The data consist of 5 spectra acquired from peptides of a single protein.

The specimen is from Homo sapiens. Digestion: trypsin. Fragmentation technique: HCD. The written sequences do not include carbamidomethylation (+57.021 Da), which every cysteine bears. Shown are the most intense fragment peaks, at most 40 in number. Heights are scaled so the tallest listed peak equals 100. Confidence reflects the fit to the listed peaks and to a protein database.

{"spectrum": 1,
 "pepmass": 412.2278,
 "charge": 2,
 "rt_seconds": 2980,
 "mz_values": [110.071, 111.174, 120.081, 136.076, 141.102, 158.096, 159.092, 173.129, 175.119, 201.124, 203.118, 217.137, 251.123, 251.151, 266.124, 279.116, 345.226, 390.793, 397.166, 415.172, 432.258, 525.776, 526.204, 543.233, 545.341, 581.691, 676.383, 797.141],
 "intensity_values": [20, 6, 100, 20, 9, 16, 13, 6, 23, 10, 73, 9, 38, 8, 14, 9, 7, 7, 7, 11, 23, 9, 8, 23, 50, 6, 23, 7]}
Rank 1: FMISVAR
Confidence: 99%
Peaks accounted for: imm F 120.081, y5 545.341, a2 251.123, y6 676.383, y1 175.119, y4 432.258, int(IS) 201.124, b2 279.116, y3 345.226, int(IS-CO) 173.129

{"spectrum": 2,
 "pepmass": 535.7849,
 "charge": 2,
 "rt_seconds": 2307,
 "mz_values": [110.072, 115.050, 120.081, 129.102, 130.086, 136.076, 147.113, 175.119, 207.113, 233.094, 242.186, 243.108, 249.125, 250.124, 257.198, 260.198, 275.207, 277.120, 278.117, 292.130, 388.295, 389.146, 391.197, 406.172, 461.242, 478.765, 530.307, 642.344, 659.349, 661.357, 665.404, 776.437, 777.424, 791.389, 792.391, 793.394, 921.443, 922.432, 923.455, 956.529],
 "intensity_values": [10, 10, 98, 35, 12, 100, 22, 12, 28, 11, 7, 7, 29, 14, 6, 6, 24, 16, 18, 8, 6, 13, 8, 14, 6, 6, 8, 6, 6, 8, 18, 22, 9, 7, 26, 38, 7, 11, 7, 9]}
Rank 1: [Carbamyl]-AYQNYIKK
Confidence: 90%
Peaks accounted for: imm Y 136.076, y1-H2O 129.102, y2 275.207, y6-NH3 776.437, y1 147.113, y5 665.404, b2 278.117, b3 406.172, b3-NH3 389.146, y1-NH3 130.086, b1 115.050, y7 956.529, int(NYI) 391.197, y7^2+ 478.765, y2-H2O 257.198, y3 388.295

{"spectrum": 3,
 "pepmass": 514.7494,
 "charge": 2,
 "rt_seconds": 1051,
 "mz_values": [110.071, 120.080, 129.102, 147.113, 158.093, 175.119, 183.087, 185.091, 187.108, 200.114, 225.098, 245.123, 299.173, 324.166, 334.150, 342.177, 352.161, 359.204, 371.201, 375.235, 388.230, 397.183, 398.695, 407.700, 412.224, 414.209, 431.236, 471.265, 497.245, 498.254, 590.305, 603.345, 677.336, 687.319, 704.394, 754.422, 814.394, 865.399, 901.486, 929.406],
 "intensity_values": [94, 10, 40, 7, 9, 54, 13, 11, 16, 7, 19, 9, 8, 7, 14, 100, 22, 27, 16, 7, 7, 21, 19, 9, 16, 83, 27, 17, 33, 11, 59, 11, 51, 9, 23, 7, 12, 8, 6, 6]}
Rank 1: DVHSPGNFR
Confidence: 99%
Peaks accounted for: imm H 110.071, y5 590.305, y1 175.119, y6 677.336, b3 352.161, int(HS) 225.098, y7-H2O^2+ 398.695, a2 187.108, b3-H2O 334.150, y7 814.394, int(SP) 185.091, imm F 120.080, y7^2+ 407.700, y1-NH3 158.093, a3 324.166

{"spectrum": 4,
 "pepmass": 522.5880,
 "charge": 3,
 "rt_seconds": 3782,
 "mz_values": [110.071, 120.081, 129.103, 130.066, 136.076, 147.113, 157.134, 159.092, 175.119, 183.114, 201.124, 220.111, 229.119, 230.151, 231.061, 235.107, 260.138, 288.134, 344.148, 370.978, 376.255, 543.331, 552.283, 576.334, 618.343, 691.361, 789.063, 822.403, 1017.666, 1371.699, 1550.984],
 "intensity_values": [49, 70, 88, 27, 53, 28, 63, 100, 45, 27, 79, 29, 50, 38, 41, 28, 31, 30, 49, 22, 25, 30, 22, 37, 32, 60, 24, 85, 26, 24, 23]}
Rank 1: LDDLTWMDAETKK
Confidence: 99%
Peaks accounted for: imm W 159.092, y1-H2O 129.103, y7 822.403, a2 201.124, y6 691.361, b2 229.119, b3 344.148, y5 576.334, y1 147.113, y3 376.255

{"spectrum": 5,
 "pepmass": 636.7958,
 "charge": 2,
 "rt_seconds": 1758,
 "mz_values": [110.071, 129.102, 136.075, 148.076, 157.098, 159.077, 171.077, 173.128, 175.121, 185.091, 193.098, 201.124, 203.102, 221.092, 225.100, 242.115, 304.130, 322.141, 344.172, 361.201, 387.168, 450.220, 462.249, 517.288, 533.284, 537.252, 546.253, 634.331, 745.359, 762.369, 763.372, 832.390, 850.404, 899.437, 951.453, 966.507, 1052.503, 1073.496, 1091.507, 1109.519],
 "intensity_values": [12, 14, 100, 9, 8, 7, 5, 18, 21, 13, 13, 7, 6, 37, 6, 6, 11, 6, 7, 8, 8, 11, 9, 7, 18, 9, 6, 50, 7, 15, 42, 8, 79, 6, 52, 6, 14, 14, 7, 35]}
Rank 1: YGTTSETATWR
Confidence: 99%
Peaks accounted for: imm Y 136.075, y7 850.404, y8 951.453, y5 634.331, y6 763.372, b2 221.092, y10 1109.519, y1 175.121, y4 533.284, y9 1052.503, int(TT-H2O) 185.091, a2 193.098, b3-H2O 304.130, y3 462.249, y7-H2O 832.390, y2 361.201, y10-H2O 1091.507, int(GT) 159.077, y6-H2O 745.359, y2-NH3 344.172, y10-H2O^2+ 546.253, b3 322.141, int(TT) 203.102

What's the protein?
Neprilysin (MME, P08473).

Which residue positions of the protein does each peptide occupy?
FMISVAR (248-254), YGTTSETATWR (399-409), LDDLTWMDAETKK (455-467), AYQNYIKK (661-668), DVHSPGNFR (710-718).

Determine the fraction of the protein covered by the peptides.
48 out of 750 residues (6%).